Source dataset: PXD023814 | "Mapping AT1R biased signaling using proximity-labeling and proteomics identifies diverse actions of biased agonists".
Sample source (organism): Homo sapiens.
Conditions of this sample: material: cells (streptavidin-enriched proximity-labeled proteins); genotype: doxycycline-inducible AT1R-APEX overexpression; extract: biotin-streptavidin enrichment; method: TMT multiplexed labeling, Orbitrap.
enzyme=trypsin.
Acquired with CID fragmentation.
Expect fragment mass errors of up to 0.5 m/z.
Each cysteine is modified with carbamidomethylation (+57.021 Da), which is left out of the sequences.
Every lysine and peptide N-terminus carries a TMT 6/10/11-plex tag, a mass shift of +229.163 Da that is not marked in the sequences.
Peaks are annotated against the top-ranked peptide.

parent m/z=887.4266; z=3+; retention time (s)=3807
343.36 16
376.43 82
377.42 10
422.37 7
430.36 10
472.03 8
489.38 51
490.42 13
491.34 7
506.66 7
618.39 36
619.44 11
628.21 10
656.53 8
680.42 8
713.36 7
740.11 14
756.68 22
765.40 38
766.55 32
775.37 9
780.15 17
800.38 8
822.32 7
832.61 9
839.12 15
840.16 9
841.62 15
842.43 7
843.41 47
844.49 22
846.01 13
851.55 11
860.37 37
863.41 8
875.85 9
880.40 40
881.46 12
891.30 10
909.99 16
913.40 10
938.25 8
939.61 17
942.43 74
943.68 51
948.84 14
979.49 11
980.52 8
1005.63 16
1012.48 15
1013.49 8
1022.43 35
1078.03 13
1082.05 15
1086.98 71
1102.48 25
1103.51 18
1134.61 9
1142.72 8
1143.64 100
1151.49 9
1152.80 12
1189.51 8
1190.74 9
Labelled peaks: {"376.43": "y1", "489.38": "y2", "618.39": "y3", "765.40": "y4", "880.40": "y5", "979.49": "y6", "1151.49": "y8", "656.53": "y9++", "780.15": "y11++", "860.37": "y12++", "343.36": "b1", "430.36": "b2", "843.41": "b6", "422.37": "b6++", "942.43": "b7", "1102.48": "b8", "1189.51": "b9", "841.62": "b13++", "891.30": "b14++", "948.84": "b15++", "1022.43": "b16++", "863.41": "y5-NH3", "377.42": "y1 isotope", "490.42": "y2 isotope", "619.44": "y3 isotope", "844.49": "b6 isotope", "881.46": "y5 isotope", "980.52": "y6 isotope", "1103.51": "b8 isotope"}
Proposed sequence: ISGPCVVCSCCGDVDFEIK
How sure: 0.99
Next best: none in contention
Chemical formula: C106[13C]8H184N26[15N]2O36S4 | Mass error: +2.2 ppm | Share of listed intensity explained: 54% | Cleavages seen: 14 of 18 | Source protein: Phospholipid scramblase 1 (PLSCR1, O15162) | Residues: 230-248 | Organism: Homo sapiens